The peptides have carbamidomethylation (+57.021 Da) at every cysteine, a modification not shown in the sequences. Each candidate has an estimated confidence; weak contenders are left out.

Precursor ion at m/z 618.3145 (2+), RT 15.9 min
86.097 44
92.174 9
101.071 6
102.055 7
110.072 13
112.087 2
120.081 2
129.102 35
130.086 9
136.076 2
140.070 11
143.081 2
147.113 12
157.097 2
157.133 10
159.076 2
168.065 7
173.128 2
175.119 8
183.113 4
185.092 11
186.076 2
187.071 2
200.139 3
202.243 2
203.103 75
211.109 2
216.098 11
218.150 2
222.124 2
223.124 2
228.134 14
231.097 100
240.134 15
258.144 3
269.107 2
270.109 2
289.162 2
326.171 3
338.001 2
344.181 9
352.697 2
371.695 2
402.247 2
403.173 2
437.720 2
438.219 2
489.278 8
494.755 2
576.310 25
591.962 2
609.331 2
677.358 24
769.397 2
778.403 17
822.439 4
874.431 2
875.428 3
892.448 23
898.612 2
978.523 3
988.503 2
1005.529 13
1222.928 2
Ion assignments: y1 +R at 175.119, y2 +N at 289.162, y3 +L at 402.247, y4 +S at 489.278, y5 +S at 576.310, y6 +T at 677.358, y7 +T at 778.403, y8 +N at 892.448, y9 +L at 1005.529, b2 +TE at 231.097, b3 +L at 344.181, y8-H2O at 874.431, y8-NH3 at 875.428, y8-H2O^2+ at 437.720, y8-NH3^2+ at 438.219, y9-NH3 at 988.503, y9-NH3^2+ at 494.755, b3-H2O at 326.171, a2 at 203.103, LN-CO internal at 200.139, NT internal at 216.098, LN internal at 228.134, L/I immonium at 86.097, E immonium at 102.055, R-NH3 immonium at 112.087
Potential peptides:
  TELNTTSSLNR (prob. 99%)
Mods: none
Calculated monoisotopic mass: 1234.6153 Da
Precursor mass error: -0.7 ppm
Intensity explained: 67%
Source protein: Exported protein (VSAL_II0268, B6EQP5)
Observed mass: 1234.614 Da

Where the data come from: This sample is of Aliivibrio salmonicida LFI1238 origin. Recorded for this sample: strain: LFI1238; medium: minimal medium with 1% beta-chitin as sole carbon source; time: mid-exponential phase. Digestion protease: trypsin. Spectra were recorded on Q Exactive using HCD fragmentation.